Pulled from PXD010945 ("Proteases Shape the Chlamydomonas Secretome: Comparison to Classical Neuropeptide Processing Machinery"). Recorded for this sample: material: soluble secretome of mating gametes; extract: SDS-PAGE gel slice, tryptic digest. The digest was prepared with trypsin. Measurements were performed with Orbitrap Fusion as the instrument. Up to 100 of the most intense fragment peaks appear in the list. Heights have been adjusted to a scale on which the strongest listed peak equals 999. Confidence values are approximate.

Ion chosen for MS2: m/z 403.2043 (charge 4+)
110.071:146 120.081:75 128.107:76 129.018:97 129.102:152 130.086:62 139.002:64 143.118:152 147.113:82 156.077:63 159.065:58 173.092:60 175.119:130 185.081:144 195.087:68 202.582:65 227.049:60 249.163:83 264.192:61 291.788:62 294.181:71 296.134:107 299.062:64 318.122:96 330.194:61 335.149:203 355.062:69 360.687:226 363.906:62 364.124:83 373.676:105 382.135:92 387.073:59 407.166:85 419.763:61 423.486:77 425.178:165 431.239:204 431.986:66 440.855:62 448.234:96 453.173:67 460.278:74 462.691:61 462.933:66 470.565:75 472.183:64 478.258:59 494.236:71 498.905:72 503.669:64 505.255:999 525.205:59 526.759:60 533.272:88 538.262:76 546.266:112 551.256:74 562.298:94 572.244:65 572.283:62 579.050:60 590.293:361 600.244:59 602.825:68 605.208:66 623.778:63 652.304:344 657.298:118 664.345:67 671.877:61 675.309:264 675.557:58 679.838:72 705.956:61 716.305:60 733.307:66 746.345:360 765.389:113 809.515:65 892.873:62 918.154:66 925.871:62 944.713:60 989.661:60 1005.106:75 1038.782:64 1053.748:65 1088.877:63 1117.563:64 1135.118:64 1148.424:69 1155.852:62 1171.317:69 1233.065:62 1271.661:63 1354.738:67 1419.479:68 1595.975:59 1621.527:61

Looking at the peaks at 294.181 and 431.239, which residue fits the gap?
A difference of 137.058 is observed; it matches histidine (H), residue mass 137.059.

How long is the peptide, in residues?
Its length is 14 residues.

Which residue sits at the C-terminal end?
It is lysine (K).

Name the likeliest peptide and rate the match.
VTGHELNLAEDHFK (very high, 99%)

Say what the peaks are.
imm H = 110.071; imm F = 120.081; y1-H2O = 129.102; y1-NH3 = 130.086; y1 = 147.113; y2 = 294.181; TGH internal = 296.134; EDH-H2O internal = 364.124; y6^2 = 373.676; EDH internal = 382.135; TGHE internal = 425.178; y3 = 431.239; AEDH internal = 453.173; y12^3 = 470.565; HELN internal = 494.236; y4 = 546.266; y5-H2O = 657.298; y5 = 675.309; y6 = 746.345

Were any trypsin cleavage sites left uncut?
Count: 0.

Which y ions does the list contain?
y1, y2, y3, y4, y5, y6 and y12.

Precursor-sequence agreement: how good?
From the calculated m/z, 403.2047, an error of -0.9 ppm follows.

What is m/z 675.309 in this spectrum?
Peak at m/z 675.309, assigned y5: the last 5 residues (EDHFK), charge 1+.